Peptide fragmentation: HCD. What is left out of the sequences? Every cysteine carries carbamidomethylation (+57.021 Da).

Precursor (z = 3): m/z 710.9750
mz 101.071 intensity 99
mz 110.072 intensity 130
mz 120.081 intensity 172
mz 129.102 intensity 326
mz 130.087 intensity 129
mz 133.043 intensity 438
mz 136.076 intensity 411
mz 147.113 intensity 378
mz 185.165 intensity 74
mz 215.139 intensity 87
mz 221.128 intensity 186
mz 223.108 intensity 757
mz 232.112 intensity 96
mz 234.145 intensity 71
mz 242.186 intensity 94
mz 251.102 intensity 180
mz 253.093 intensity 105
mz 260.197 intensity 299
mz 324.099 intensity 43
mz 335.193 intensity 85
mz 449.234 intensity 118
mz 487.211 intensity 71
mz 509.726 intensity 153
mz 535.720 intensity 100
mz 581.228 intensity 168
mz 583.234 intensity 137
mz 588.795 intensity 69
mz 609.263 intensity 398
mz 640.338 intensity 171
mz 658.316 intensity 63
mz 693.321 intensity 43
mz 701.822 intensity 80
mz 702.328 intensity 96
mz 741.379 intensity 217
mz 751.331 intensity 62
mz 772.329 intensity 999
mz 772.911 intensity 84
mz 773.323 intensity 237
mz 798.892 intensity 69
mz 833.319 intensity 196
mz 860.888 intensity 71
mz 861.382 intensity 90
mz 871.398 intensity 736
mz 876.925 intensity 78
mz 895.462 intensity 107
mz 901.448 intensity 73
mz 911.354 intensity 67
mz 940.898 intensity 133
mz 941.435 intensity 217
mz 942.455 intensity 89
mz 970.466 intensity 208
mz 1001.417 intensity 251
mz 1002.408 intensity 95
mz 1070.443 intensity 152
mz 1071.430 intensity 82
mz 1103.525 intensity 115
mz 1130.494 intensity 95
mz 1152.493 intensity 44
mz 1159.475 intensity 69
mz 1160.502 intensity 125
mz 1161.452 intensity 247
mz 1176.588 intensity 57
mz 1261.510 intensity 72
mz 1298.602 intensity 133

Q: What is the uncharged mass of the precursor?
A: 2129.903 Da = 3 × (m/z − 1.00728).

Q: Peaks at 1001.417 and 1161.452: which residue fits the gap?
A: That is a gap of 160.035, so it matches cysteine (C) with carbamidomethylation (residue mass 160.031).

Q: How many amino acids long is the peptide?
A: Peptide length = 18 residues.

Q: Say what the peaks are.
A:
y1 +K: 147.113
y2 +S: 234.145
y3 +T: 335.193
y4 +N: 449.234
y5 +C: 609.263
y6 +Y: 772.329
y7 +V: 871.398
y8 +V: 970.466
y9 +C: 1130.494
y11 +PA: 1298.602
y15++: 860.888
y16++ +C: 940.898
b2 +SY: 251.102
b5 +CGI: 581.228
b7 +HD: 833.319
b9 +PA: 1001.417
b10 +C: 1161.452
y1-H2O: 129.102
y1-NH3: 130.087
a2: 223.108
HD internal: 253.093
YC internal: 324.099
Imm-H: 110.072
Imm-C(cam): 133.043
Imm-Y: 136.076
y15++ isotope: 861.382

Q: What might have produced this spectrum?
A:
1) SYCGIHDPACVVYCNTSK (confidence 99%)

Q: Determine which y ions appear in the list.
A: y1, y2, y3, y4, y5, y6, y7, y8, y9, y11, y15 and y16.